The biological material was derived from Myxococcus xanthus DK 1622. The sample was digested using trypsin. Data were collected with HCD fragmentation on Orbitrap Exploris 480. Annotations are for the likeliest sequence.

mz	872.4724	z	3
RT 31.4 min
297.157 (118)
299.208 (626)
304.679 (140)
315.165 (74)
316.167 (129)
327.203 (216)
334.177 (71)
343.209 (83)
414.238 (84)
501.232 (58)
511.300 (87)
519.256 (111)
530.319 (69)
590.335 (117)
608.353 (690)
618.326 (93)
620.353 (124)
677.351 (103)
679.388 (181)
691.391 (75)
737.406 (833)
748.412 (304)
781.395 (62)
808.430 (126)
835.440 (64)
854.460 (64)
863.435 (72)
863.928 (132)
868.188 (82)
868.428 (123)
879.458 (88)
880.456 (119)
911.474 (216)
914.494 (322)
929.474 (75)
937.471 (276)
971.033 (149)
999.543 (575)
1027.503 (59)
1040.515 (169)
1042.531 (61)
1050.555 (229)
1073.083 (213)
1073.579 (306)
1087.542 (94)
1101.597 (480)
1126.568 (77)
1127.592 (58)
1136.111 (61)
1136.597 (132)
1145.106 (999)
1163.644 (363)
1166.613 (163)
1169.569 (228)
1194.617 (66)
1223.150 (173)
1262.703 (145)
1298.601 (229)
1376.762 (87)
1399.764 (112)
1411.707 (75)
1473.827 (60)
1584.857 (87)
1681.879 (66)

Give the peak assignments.
a4: 299.208
y6^2: 304.679
int. AGVS: 315.165
b4: 327.203
y3: 343.209
b5: 414.238
y5: 511.300
a7: 590.335
y6: 608.353
b7: 618.326
b15^2: 677.351
y7: 679.388
y13-18^2: 691.391
y8: 808.430
y18^2: 914.494
y9: 937.471
y19^2: 971.033
y20^2: 999.543
y10: 1050.555
y21^2: 1073.083
y21^2 13C: 1073.579
b23^2: 1101.597
b13-18: 1127.592
y23-18^2: 1136.111
y23-17^2: 1136.597
y23^2: 1145.106
y11: 1163.644
y25^2: 1223.150
y12: 1262.703
y13: 1399.764
y15: 1584.857

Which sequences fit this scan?
VAGVSGFGLSGVNAHVLIEEAPPAPAR
Match probability: 0.99
Could also be: -